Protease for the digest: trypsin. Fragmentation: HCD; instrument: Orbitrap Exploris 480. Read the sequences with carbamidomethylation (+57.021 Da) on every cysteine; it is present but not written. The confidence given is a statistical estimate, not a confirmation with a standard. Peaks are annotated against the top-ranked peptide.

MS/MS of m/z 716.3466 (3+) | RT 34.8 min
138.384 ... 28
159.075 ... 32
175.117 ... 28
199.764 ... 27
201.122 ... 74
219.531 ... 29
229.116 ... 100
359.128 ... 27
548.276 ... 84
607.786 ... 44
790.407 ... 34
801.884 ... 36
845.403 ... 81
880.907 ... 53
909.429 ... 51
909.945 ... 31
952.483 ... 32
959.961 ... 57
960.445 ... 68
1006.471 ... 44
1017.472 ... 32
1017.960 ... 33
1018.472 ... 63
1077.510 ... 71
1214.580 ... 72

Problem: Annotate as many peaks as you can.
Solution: 175.117 (y1 +R), 548.276 (y4 +PFE), 790.407 (y6 +IE), 1006.471 (y8 +TD), 1077.510 (y9 +A), 1214.580 (y10 +H), 607.786 (y10++), 801.884 (y14++), 845.403 (y15++ +S), 880.907 (y16++ +A), 909.429 (y17++ +G), 959.961 (y18++ +T), 1017.472 (y19++ +D), 229.116 (b2 +ID), 201.122 (a2), 159.075 (int(TG))

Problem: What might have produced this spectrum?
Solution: IDTGASTSSLHATDIEPFER
Estimated probability: 99%

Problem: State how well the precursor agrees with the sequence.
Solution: The calculated m/z comes out at 716.3466, for an error of +0.1 ppm.

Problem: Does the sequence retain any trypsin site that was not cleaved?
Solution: The peptide contains none.

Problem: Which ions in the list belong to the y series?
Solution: y1, y4, y6, y8, y9, y10, y14, y15, y16, y17, y18 and y19.